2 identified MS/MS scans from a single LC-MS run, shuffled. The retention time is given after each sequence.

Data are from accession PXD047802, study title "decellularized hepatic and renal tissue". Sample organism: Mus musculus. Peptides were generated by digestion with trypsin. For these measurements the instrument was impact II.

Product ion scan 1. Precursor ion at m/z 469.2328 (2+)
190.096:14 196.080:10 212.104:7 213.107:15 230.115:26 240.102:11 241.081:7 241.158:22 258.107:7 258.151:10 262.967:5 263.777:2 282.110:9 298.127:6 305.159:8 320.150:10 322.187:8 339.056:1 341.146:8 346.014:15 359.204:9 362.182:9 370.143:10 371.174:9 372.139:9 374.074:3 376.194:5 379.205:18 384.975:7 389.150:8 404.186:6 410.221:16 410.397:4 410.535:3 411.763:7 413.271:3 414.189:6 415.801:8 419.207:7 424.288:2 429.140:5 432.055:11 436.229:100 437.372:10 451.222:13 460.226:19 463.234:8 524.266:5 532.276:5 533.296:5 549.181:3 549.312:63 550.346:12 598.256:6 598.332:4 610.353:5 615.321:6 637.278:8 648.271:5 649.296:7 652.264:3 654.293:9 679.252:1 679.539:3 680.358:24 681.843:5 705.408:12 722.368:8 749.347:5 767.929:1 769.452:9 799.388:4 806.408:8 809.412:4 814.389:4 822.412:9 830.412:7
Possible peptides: {"QEMIGGFR": "secure, 99%"}
Interpreted peaks: 436.229 (y4), 549.312 (y5), 230.115 (a2), 680.358 (y6), 460.226 (p-H2O 2+), 379.205 (y3), 240.102 (b2-H2O), 362.182 (y3-NH3), 389.150 (b3), 322.187 (y2), 305.159 (y2-NH3), 419.207 (y4-NH3), 241.081 (b2-NH3), 258.107 (b2), 598.256 (b6-H2O), 809.412 (y7)
RT: 37.0 min

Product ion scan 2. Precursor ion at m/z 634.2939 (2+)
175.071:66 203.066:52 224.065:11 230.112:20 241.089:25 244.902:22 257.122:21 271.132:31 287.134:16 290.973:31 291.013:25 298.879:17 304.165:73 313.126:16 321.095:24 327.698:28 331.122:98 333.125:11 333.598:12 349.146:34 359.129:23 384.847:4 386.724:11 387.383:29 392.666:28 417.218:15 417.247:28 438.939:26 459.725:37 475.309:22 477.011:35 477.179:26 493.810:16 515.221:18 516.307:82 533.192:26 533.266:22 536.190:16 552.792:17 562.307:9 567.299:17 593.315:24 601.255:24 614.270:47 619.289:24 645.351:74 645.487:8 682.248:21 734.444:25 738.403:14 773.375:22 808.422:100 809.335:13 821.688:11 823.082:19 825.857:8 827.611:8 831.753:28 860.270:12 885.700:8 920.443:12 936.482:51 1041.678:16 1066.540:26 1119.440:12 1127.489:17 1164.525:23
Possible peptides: {"SDEQYEVIER": "secure, 99%"}
Interpreted peaks: 808.422 (y6), 516.307 (y4), 645.351 (y5), 304.165 (y2), 175.071 (a2), 203.066 (b2), 936.482 (y7), 417.247 (y3), 533.266 (y8 2+), 287.134 (y2-NH3)
RT: 34.3 min